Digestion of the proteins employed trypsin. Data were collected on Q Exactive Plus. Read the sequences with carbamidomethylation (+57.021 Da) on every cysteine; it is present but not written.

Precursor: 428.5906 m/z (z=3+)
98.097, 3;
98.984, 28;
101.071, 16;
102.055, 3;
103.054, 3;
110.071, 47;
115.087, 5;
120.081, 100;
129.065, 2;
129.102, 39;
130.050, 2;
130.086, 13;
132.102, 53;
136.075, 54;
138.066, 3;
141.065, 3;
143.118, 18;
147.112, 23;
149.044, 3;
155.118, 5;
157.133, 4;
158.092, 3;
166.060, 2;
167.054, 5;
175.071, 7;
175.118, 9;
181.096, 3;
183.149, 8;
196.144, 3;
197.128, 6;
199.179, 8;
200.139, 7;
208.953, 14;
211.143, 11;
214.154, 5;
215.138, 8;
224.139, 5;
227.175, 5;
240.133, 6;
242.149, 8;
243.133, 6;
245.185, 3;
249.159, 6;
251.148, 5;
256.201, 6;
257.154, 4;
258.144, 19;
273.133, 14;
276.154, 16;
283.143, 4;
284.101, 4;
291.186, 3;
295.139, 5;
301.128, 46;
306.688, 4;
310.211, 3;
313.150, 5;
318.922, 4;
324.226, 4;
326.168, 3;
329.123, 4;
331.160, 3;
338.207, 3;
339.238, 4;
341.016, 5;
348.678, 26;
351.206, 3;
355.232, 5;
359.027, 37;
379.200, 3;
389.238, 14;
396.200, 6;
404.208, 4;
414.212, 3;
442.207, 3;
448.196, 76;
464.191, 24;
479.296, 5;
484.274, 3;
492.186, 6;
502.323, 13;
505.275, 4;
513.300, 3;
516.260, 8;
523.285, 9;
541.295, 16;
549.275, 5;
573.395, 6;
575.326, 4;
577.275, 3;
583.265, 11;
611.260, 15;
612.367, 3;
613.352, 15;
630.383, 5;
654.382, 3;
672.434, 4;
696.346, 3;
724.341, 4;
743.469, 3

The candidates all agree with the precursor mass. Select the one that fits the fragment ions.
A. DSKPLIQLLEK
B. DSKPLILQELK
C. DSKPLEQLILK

DSKPLIQLLEK, option A. Matched b and y ions: 9 for A, 7 for B and 4 for C.

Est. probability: 0.99
Identified fragments:
* 147.112 = y_1 +K
* 276.154 = y_2 +E
* 389.238 = y_3 +L
* 502.323 = y_4 +L
* 630.383 = y_5 +Q
* 743.469 = y_6 +I
* 331.160 = b_3 +DSK
* 541.295 = b_5 +PL
* 654.382 = b_6 +I
* 129.102 = y_1-18
* 130.086 = y_1-17
* 258.144 = y_2-18
* 612.367 = y_5-18
* 613.352 = y_5-17
* 306.688 = y_5-18(2+)
* 313.150 = b_3-18
* 523.285 = b_5-18
* 175.071 = a_2
* 513.300 = a_5
* 101.071 = imm Q
* 102.055 = imm E